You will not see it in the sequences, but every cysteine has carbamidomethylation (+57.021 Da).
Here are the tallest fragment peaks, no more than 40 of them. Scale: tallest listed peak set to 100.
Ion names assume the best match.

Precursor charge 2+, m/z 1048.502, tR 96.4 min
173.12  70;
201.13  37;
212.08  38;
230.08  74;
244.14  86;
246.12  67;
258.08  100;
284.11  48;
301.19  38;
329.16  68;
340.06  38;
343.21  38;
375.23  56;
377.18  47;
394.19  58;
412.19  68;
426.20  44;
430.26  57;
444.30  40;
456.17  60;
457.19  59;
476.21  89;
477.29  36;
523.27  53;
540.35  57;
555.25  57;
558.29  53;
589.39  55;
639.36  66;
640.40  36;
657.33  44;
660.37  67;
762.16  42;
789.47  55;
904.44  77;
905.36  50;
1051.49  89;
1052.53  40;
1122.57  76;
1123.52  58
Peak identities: 246.12 [y_2], 375.23 [y_3], 476.21 [y_4], 589.39 [y_5], 660.37 [y_6], 789.47 [y_7], 904.44 [y_8], 1051.49 [y_9], 1122.57 [y_10], 201.13 [b_2], 258.08 [b_3], 329.16 [b_4], 430.26 [b_5], 558.29 [b_6], 657.33 [b_7], 412.19 [b_5-H2O], 639.36 [b_7-H2O], 173.12 [a_2], 230.08 [a_3], 301.19 [a_4], 477.29 [y_4 M+1], 640.40 [b_7-H2O M+1], 905.36 [y_8 M+1], 1052.53 [y_9 M+1], 1123.52 [y_10 M+1]
Peptide: SLGATQVDMAAFDEALTEAR [very strong]
PTMs: none
Chemical formula: C88H142N24O33S
Calculated monoisotopic mass: 2094.9892 Da
Matched intensity: 67%
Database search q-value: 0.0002
Precursor neutral mass: 2094.989 Da

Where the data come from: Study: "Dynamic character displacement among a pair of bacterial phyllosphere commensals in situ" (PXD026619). Organisms in this study: Rhizobium sp. Leaf68 and Sphingomonas sp. Leaf257. Proteolysis: trypsin. Mass spectrometer: Orbitrap Fusion. Fragmentation method: HCD. Fragment m/z values are accurate only to about 0.5.